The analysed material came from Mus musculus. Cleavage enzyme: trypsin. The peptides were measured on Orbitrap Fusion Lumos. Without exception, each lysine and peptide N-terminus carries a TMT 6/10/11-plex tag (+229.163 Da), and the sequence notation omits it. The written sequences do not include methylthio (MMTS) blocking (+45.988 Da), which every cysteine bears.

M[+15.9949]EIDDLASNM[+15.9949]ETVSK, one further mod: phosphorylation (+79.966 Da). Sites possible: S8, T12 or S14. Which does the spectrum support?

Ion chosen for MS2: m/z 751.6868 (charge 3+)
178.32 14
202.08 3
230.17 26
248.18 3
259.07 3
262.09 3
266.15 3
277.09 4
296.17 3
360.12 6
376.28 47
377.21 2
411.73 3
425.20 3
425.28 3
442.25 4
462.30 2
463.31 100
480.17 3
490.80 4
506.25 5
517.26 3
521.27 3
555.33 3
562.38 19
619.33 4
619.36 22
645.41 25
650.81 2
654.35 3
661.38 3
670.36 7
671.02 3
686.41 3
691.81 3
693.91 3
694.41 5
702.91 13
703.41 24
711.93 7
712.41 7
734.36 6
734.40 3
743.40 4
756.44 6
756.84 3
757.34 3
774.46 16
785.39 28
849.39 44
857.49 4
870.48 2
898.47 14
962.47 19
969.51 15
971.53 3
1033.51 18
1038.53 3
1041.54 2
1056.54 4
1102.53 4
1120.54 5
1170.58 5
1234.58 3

Ion(s) y2 at 463.31 and y3 at 562.38: match for T12, no match for S14. The ions y4 at 743.40, b8 at 1120.54 and b9 at 1234.58 fit T12 and not S8. M[+15.9949]EIDDLASNM[+15.9949]ET[+79.9663]VSK, modified at T12.

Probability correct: 0.99
Matched peaks:
376.28,y1
463.31,y2
562.38,y3
743.40,y4
377.21,b1
506.25,b2
619.33,b3
734.36,b4
849.39,b5
962.47,b6
1033.51,b7
1120.54,b8
1234.58,b9
645.41,y4-H3PO4
774.46,y5-H3PO4
442.25,b2-CH4SO
555.33,b3-CH4SO
670.36,b4-CH4SO
785.39,b5-CH4SO
898.47,b6-CH4SO
969.51,b7-CH4SO
1056.54,b8-CH4SO
1102.53,b8-H2O
1170.58,b9-CH4SO
202.08,SN internal
259.07,M[+15.9949]E-H2O internal
262.09,NM[+15.9949] internal
277.09,M[+15.9949]E internal
230.17,intact tag